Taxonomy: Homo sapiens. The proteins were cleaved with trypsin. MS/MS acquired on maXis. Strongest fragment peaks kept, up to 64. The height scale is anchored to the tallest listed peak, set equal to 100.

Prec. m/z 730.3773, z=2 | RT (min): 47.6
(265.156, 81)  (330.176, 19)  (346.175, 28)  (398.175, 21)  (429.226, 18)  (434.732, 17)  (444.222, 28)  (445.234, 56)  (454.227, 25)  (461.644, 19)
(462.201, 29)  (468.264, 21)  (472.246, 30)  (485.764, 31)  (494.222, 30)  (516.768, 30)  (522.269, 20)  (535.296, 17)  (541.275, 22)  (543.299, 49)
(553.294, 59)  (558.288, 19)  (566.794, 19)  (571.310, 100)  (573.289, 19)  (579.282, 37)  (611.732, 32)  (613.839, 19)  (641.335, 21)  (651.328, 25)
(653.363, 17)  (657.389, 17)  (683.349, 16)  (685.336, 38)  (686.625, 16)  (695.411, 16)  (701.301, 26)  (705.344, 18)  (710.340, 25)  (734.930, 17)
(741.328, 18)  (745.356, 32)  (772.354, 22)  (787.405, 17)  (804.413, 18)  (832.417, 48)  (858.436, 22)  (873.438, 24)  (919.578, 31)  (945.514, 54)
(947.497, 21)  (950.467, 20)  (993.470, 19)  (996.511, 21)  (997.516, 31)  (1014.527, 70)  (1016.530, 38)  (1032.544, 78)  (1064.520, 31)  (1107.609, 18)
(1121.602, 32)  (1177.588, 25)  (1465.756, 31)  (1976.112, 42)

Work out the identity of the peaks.
* 265.156 = y2 +FV
* 472.246 = b5
* 571.310 = b6 +V
* 832.417 = b8 +NF
* 945.514 = b9 +L
* 1032.544 = b10 +S
* 454.227 = b5-H2O
* 553.294 = b6-H2O
* 1014.527 = b10-H2O
* 1177.588 = b11-H2O
* 398.175 = int SYF

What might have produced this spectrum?
AGTELVNFLSYFV (prob. 0.99)

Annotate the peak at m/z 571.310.
m/z 571.310 represents b6, namely the first 6 residues (AGTELV), charge 1+.